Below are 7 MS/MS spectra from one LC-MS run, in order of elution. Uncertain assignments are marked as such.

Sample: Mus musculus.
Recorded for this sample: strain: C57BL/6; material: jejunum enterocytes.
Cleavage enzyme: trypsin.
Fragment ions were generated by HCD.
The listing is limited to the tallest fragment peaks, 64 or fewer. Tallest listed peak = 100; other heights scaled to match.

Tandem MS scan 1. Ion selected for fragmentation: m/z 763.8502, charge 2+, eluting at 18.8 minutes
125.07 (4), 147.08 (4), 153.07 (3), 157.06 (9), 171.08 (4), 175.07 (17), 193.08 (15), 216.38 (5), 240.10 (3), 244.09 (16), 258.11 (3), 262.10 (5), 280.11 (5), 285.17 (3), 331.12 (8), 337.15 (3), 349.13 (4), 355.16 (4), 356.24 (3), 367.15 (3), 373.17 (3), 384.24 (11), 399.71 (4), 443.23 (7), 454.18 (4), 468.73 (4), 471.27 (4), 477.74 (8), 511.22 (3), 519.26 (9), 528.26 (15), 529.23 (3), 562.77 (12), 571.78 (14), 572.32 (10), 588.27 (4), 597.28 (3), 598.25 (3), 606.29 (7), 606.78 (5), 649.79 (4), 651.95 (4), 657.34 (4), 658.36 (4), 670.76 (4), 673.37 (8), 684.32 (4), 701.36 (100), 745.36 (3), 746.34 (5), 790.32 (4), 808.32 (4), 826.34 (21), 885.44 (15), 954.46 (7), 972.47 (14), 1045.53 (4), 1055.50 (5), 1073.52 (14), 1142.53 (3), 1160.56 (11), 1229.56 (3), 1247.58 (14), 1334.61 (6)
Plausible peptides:
- RQVSTEPSSTSSSSS (near certain)
Calculated monoisotopic mass: 1525.6856 Da
Protein match: Na(+)/H(+) exchange regulatory cofactor NHE-RF1 (Nherf1, P70441)
Precursor neutral mass: 1525.686 Da
Order taken from the database: R1-Q2
Explained peaks:
125.07 4 ?
147.08 4 ?
153.07 3 ?
157.06 9 ?
171.08 4 ?
175.07 17 y2-18
193.08 15 y2
216.38 5 ?
240.10 3 ?
244.09 16 ?
258.11 3 ?
262.10 5 y3-18
280.11 5 y3
285.17 3 b2
331.12 8 ?
337.15 3 ?
349.13 4 y4-18
355.16 4 ?
356.24 3 a3
367.15 3 y4
373.17 3 PSST internal
384.24 11 b3
399.71 4 b7(2+)
443.23 7 b8(2+)
454.18 4 y5
468.73 4 ?
471.27 4 b4
477.74 8 b9-18(2+)
511.22 3 ?
519.26 9 ?
528.26 15 b10-18(2+)
529.23 3 ?
562.77 12 ?
571.78 14 b11-18(2+)
572.32 10 b5
588.27 4 ?
597.28 3 ?
598.25 3 ?
606.29 7 ?
606.78 5 ?
649.79 4 ?
651.95 4 ?
657.34 4 ?
658.36 4 ?
670.76 4 ?
673.37 8 a6
684.32 4 ?
701.36 100 b6
745.36 3 ?
746.34 5 ?
790.32 4 ?
808.32 4 ?
826.34 21 y9
885.44 15 b8
954.46 7 b9-18
972.47 14 b9
1045.53 4 a10
1055.50 5 b10-18
1073.52 14 b10
1142.53 3 ?
1160.56 11 b11
1229.56 3 ?
1247.58 14 b12
1334.61 6 b13

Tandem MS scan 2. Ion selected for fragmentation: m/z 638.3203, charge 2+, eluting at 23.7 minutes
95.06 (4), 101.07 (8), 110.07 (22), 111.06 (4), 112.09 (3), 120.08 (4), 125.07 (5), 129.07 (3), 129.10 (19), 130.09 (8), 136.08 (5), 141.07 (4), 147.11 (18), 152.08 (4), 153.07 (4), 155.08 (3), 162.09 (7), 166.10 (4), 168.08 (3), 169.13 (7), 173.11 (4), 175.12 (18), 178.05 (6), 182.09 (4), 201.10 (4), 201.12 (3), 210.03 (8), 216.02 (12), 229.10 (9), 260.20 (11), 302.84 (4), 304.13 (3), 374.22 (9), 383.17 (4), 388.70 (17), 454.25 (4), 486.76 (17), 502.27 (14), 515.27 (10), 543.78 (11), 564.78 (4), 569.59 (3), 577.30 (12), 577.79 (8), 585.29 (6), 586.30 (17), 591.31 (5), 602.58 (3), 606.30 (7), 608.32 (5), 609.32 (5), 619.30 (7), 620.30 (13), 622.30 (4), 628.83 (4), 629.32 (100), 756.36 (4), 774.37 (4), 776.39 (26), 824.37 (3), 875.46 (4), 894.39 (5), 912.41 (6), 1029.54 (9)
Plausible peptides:
- (ac)-FGGPVHHQAQR (very likely)
Calculated monoisotopic mass: 1274.6269 Da
Protein match: ELAV-like protein 1 (Elavl1, P70372)
Precursor neutral mass: 1274.626 Da
Order taken from the database: A9-Q10
Explained peaks:
95.06 4 ?
101.07 8 immonium Q
110.07 22 immonium H
111.06 4 ?
112.09 3 immonium R-17
120.08 4 immonium F
125.07 5 ?
129.07 3 ?
129.10 19 ?
130.09 8 ?
136.08 5 ?
141.07 4 ?
147.11 18 ?
152.08 4 ?
153.07 4 ?
155.08 3 GP internal
162.09 7 a1
166.10 4 ?
168.08 3 ?
169.13 7 ?
173.11 4 ?
175.12 18 y1
178.05 6 ?
182.09 4 ?
201.10 4 ?
201.12 3 ?
210.03 8 ?
216.02 12 ?
229.10 9 b2-18
260.20 11 ?
302.84 4 ?
304.13 3 b3
374.22 9 y3
383.17 4 b4-18
388.70 17 y6(2+)
454.25 4 ?
486.76 17 y8(2+)
502.27 14 y4
515.27 10 y9(2+)
543.78 11 y10(2+)
564.78 4 ?
569.59 3 ?
577.30 12 ?
577.79 8 ?
585.29 6 ?
586.30 17 ?
591.31 5 ?
602.58 3 ?
606.30 7 ?
608.32 5 ?
609.32 5 ?
619.30 7 b6-18
620.30 13 ?
622.30 4 ?
628.83 4 ?
629.32 100 precursor-18(2+)
756.36 4 b7-18
774.37 4 b7
776.39 26 y6
824.37 3 ?
875.46 4 y7
894.39 5 ?
912.41 6 ?
1029.54 9 y9

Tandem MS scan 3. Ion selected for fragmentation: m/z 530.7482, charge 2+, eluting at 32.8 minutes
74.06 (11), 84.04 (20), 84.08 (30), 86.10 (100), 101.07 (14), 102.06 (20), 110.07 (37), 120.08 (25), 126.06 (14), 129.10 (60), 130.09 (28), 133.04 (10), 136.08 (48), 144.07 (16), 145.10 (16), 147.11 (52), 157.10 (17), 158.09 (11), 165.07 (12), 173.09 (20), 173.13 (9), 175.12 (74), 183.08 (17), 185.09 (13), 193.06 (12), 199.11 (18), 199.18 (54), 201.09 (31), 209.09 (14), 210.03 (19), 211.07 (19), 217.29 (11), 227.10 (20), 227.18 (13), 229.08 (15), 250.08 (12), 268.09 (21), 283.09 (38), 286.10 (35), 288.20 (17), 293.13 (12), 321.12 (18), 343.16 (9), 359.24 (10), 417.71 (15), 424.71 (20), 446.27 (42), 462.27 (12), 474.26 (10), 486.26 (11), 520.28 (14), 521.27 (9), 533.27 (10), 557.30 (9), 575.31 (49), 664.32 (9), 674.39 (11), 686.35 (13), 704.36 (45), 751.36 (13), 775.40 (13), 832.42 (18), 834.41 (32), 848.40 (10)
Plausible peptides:
- (ac)-EGGAEESAIR (likely)
Precursor neutral mass: 1059.482 Da
Explained peaks:
74.06 11 ?
84.04 20 immonium E-18
84.08 30 ?
86.10 100 immonium L/I
101.07 14 ?
102.06 20 immonium E
110.07 37 ?
120.08 25 ?
126.06 14 ?
129.10 60 ?
130.09 28 ?
133.04 10 ?
136.08 48 ?
144.07 16 a1
145.10 16 ?
147.11 52 ?
157.10 17 ?
158.09 11 y1-17
165.07 12 ?
173.09 20 ?
173.13 9 ?
175.12 74 y1
183.08 17 ?
185.09 13 ?
193.06 12 ?
199.11 18 ?
199.18 54 ?
201.09 31 a2
209.09 14 ?
210.03 19 ?
211.07 19 b2-18
217.29 11 ?
227.10 20 ?
227.18 13 ?
229.08 15 b2
250.08 12 ?
268.09 21 b3-18
283.09 38 ?
286.10 35 b3
288.20 17 y2
293.13 12 ?
321.12 18 ?
343.16 9 ?
359.24 10 y3
417.71 15 ?
424.71 20 ?
446.27 42 y4
462.27 12 ?
474.26 10 ?
486.26 11 ?
520.28 14 ?
521.27 9 ?
533.27 10 ?
557.30 9 y5-18
575.31 49 y5
664.32 9 ?
674.39 11 ?
686.35 13 y6-18
704.36 45 y6
751.36 13 ?
775.40 13 ?
832.42 18 y8
834.41 32 ?
848.40 10 ?

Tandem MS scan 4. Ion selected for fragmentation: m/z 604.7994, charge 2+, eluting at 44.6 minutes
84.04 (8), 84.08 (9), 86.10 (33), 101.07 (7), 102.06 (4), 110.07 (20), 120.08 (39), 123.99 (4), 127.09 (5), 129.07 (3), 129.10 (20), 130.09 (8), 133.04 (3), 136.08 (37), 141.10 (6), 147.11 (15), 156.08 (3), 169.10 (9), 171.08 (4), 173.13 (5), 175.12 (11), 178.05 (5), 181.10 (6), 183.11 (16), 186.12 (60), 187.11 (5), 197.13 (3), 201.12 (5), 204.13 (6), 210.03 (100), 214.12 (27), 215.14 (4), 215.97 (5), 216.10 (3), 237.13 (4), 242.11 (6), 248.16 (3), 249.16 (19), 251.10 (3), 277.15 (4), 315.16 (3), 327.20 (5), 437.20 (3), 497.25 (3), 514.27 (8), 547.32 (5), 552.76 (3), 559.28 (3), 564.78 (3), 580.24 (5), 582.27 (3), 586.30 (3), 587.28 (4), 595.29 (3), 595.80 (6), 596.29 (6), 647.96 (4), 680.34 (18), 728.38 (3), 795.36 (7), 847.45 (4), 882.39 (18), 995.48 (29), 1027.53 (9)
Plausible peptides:
- NVLSDSRPASY (near certain)
Calculated monoisotopic mass: 1207.5833 Da
Protein match: Coronin-1B (Coro1b, Q9WUM3)
Precursor neutral mass: 1207.584 Da
Order taken from the database: N1-V2, S6-R7, P8-S10
Explained peaks:
84.04 8 ?
84.08 9 ?
86.10 33 immonium L/I
101.07 7 ?
102.06 4 ?
110.07 20 ?
120.08 39 ?
123.99 4 ?
127.09 5 ?
129.07 3 ?
129.10 20 ?
130.09 8 ?
133.04 3 ?
136.08 37 immonium Y
141.10 6 ?
147.11 15 ?
156.08 3 ?
169.10 9 ?
171.08 4 ?
173.13 5 ?
175.12 11 ?
178.05 5 ?
181.10 6 ?
183.11 16 ?
186.12 60 a2
187.11 5 ?
197.13 3 ?
201.12 5 ?
204.13 6 ?
210.03 100 ?
214.12 27 b2
215.14 4 ?
215.97 5 ?
216.10 3 ?
237.13 4 ?
242.11 6 ?
248.16 3 ?
249.16 19 ?
251.10 3 y2-18
277.15 4 ?
315.16 3 ?
327.20 5 b3
437.20 3 y4
497.25 3 ?
514.27 8 ?
547.32 5 ?
552.76 3 ?
559.28 3 ?
564.78 3 ?
580.24 5 ?
582.27 3 ?
586.30 3 ?
587.28 4 ?
595.29 3 ?
595.80 6 ?
596.29 6 ?
647.96 4 ?
680.34 18 y6
728.38 3 ?
795.36 7 y7
847.45 4 ?
882.39 18 y8
995.48 29 y9
1027.53 9 b10

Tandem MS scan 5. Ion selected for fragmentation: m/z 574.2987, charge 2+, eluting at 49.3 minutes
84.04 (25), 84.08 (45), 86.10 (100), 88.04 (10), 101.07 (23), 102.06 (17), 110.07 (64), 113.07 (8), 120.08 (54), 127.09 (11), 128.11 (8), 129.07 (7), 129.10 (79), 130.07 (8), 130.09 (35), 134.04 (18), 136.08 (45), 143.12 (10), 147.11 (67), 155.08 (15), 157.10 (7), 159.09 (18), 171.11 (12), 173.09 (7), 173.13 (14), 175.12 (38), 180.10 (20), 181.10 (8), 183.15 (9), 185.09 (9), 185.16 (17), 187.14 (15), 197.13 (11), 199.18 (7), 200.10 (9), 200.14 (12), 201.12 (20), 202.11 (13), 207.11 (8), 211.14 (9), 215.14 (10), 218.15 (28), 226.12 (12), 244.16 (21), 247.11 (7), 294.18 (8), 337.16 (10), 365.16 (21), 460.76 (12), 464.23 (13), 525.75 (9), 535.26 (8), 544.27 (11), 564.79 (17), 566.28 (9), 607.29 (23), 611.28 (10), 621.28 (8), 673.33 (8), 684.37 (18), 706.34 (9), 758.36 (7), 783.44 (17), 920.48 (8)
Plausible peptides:
- (+26)-NSHVFFATAK (likely)
Precursor neutral mass: 1146.583 Da
Explained peaks:
84.04 25 ?
84.08 45 immonium K-17
86.10 100 ?
88.04 10 ?
101.07 23 ?
102.06 17 ?
110.07 64 immonium H
113.07 8 a1
120.08 54 immonium F
127.09 11 ?
128.11 8 ?
129.07 7 ?
129.10 79 y1-18
130.07 8 ?
130.09 35 y1-17
134.04 18 ?
136.08 45 ?
143.12 10 ?
147.11 67 y1
155.08 15 ?
157.10 7 ?
159.09 18 ?
171.11 12 ?
173.09 7 ?
173.13 14 ?
175.12 38 ?
180.10 20 ?
181.10 8 ?
183.15 9 ?
185.09 9 ?
185.16 17 ?
187.14 15 ?
197.13 11 ?
199.18 7 ?
200.10 9 a2
200.14 12 y2-18
201.12 20 y2-17
202.11 13 ?
207.11 8 ?
211.14 9 ?
215.14 10 ?
218.15 28 y2
226.12 12 ?
244.16 21 ?
247.11 7 ?
294.18 8 ?
337.16 10 a3
365.16 21 b3
460.76 12 y8(2+)
464.23 13 b4
525.75 9 ?
535.26 8 ?
544.27 11 ?
564.79 17 ?
566.28 9 ?
607.29 23 ?
611.28 10 b5
621.28 8 ?
673.33 8 ?
684.37 18 y6
706.34 9 ?
758.36 7 b6
783.44 17 y7
920.48 8 y8

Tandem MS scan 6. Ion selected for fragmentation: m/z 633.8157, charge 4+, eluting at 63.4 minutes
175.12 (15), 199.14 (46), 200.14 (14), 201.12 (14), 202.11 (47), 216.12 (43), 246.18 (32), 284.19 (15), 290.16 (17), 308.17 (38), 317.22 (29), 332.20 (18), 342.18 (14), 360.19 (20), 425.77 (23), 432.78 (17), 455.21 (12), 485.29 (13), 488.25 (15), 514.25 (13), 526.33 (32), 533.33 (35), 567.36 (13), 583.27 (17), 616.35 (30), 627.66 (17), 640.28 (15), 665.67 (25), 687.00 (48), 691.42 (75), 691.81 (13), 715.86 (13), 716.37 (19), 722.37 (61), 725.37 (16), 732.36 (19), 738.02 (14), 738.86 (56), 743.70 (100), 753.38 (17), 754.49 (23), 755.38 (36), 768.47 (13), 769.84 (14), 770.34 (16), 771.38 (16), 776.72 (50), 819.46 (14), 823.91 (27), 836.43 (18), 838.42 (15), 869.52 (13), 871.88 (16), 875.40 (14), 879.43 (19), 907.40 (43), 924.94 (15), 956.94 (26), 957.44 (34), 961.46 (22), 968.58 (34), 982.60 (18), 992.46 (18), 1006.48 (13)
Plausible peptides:
- VVGIHM(ox)QGIGC(cam)DEM(cam)LQGFAVAVK (long shot)
Precursor neutral mass: 2531.234 Da
Explained peaks:
175.12 15 ?
199.14 46 b2
200.14 14 ?
201.12 14 ?
202.11 47 ?
216.12 43 ?
246.18 32 y2
284.19 15 ?
290.16 17 ?
308.17 38 ?
317.22 29 y3
332.20 18 ?
342.18 14 ?
360.19 20 ?
425.77 23 ?
432.78 17 ?
455.21 12 ?
485.29 13 ?
488.25 15 ?
514.25 13 ?
526.33 32 ?
533.33 35 ?
567.36 13 ?
583.27 17 ?
616.35 30 ?
627.66 17 ?
640.28 15 ?
665.67 25 ?
687.00 48 ?
691.42 75 y7
691.81 13 ?
715.86 13 ?
716.37 19 ?
722.37 61 ?
725.37 16 ?
732.36 19 ?
738.02 14 ?
738.86 56 ?
743.70 100 ?
753.38 17 ?
754.49 23 ?
755.38 36 ?
768.47 13 ?
769.84 14 ?
770.34 16 ?
771.38 16 ?
776.72 50 ?
819.46 14 ?
823.91 27 ?
836.43 18 ?
838.42 15 b8
869.52 13 ?
871.88 16 ?
875.40 14 ?
879.43 19 ?
907.40 43 ?
924.94 15 ?
956.94 26 ?
957.44 34 ?
961.46 22 ?
968.58 34 ?
982.60 18 ?
992.46 18 ?
1006.48 13 ?

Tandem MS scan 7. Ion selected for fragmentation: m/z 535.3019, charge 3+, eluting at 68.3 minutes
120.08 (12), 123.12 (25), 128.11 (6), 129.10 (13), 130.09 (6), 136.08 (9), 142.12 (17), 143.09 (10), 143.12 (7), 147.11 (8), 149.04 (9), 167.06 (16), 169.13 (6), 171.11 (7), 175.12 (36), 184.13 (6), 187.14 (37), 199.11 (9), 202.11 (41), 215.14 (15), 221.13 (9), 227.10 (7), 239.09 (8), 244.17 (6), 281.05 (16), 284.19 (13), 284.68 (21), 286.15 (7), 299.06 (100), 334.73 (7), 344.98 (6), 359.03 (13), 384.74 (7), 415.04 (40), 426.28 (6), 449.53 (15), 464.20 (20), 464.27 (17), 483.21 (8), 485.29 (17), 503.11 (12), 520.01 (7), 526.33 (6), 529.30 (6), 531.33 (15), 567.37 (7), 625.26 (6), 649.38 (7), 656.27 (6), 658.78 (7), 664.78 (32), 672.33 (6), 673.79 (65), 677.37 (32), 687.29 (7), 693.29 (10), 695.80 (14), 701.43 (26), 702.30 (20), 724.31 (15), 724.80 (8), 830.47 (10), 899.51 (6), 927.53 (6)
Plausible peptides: no peptide assigned
Precursor neutral mass: 1602.884 Da